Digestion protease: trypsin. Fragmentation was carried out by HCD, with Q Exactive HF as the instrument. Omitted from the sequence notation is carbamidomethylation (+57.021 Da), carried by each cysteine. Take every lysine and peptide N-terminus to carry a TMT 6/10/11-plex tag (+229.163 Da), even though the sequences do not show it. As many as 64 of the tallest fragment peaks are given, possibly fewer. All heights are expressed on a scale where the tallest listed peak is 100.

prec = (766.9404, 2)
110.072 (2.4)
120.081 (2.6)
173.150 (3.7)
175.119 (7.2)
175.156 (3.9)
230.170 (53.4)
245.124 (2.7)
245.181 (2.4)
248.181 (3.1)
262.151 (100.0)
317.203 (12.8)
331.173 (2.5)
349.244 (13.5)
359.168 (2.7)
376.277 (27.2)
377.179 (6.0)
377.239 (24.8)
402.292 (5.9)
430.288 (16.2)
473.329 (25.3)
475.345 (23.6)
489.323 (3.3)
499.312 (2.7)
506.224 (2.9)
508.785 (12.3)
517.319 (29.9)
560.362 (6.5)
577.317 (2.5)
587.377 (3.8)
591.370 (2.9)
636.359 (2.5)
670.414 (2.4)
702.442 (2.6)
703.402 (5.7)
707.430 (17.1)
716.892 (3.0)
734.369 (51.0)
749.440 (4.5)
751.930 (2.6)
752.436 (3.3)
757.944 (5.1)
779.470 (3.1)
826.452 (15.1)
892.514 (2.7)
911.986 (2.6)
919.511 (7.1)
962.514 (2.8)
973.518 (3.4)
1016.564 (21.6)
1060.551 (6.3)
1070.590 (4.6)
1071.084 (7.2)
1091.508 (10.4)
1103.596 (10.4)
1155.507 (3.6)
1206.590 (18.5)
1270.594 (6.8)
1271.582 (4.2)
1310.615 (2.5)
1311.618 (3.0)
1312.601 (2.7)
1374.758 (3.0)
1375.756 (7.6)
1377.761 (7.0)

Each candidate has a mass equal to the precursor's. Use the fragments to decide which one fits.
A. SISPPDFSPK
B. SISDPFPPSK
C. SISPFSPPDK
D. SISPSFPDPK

Answer: A, SISPPDFSPK. A count of matched b and y ions gives 14 for A, 10 for B, 8 for C and 10 for D.

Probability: 0.99
Peak identities:
  120.081 Imm-F
  230.170 intact tag
  317.203 b1
  376.277 y1
  402.292 a2
  430.288 b2
  473.329 y2
  489.323 a3
  499.312 b3-H2O
  508.785 y7++
  517.319 b3
  560.362 y3
  707.430 y4
  826.452 b6
  919.511 y6
  973.518 b7
  1016.564 y7
  1060.551 b8
  1103.596 y8